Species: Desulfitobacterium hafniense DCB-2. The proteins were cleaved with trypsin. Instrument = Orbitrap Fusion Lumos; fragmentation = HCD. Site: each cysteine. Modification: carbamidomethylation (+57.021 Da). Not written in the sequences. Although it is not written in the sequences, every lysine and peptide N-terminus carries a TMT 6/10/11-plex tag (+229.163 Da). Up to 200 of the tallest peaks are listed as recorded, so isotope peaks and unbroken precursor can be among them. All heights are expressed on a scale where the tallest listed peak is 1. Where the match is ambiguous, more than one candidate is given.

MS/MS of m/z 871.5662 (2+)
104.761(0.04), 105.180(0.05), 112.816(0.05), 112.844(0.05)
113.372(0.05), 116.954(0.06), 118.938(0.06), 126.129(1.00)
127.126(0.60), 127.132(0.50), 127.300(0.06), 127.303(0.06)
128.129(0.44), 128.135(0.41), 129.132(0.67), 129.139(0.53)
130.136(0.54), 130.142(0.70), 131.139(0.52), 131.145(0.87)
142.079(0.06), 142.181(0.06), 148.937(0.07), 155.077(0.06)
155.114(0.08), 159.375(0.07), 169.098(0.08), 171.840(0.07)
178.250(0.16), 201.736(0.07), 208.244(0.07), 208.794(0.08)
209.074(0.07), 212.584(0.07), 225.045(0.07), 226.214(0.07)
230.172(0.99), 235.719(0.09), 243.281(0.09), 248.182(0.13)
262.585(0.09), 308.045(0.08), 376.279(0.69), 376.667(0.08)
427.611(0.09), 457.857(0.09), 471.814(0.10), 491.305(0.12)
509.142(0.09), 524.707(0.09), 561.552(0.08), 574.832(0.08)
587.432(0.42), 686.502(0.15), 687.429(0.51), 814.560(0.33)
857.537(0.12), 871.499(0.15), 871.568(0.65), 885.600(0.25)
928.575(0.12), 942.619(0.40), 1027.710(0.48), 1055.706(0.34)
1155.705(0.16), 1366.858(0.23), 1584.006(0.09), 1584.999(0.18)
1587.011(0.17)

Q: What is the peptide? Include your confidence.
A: KVQAGLPVDK, 0.99

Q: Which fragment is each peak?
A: 126.129 tag reporter | 230.172 tag ion | 131.145 tag reporter | 130.142 tag reporter | 376.279 y1 | 129.132 tag reporter | 871.568 p²⁺ | 127.126 tag reporter | 130.136 tag reporter | 129.139 tag reporter | 131.139 tag reporter | 687.429 y4 | 127.132 tag reporter | 1027.710 a6 | 128.129 tag reporter | 587.432 b1 | 128.135 tag reporter | 942.619 b5 | 1055.706 b6 | 814.560 b3 | 885.600 b4 | 1366.858 b9 | 1155.705 y9 | 686.502 b2 | 928.575 y7 | 491.305 y2 | 857.537 y6 | 471.814 b5²⁺

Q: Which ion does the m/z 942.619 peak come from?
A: m/z 942.619 is assigned as b5, that is, the first 5 residues (KVQAG), charge 1+.

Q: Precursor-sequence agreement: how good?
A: Error in ppm: +6.2 (calculated m/z 871.5608).